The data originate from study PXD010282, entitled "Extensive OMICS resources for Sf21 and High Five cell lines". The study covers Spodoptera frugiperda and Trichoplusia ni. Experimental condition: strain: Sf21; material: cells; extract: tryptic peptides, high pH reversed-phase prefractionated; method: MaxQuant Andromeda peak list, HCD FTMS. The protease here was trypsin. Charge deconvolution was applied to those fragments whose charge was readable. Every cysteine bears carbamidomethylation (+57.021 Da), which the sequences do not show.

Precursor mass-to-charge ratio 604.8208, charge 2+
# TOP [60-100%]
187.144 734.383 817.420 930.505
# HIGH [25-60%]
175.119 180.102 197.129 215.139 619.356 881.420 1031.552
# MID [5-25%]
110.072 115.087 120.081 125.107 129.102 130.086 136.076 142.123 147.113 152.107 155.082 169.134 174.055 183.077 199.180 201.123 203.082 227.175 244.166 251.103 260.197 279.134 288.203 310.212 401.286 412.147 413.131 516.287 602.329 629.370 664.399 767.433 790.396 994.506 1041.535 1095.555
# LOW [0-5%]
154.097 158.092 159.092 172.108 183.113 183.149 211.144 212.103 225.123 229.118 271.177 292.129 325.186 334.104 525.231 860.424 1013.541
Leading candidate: LTLM[Oxidation]DW[Dioxidation]LIR
ID confidence: fairly confident, 90%
Next best: n/a
Molecular formula: C54H89N13O16S | Calculated mass: 1207.6271 Da | Mass error: -0.0 ppm | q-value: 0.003 | Measured neutral mass: 1207.627 Da
Ion assignments: 175.119 y1; 288.203 y2; 401.286 y3; 619.356 y4; 734.383 y5; 881.420 y6; 994.506 y7; 1095.555 y8; 215.139 b2; 158.092 y1-NH3; 271.177 y2-NH3; 602.329 y4-NH3; 817.420 y6-CH4SO; 930.505 y7-CH4SO; 1031.552 y8-CH4SO; 197.129 b2-H2O; 310.212 b3-H2O; 187.144 a2; 199.180 internal LI-CO; 227.175 internal LI; 334.104 internal DW[Dioxidation]; 159.092 imm(W)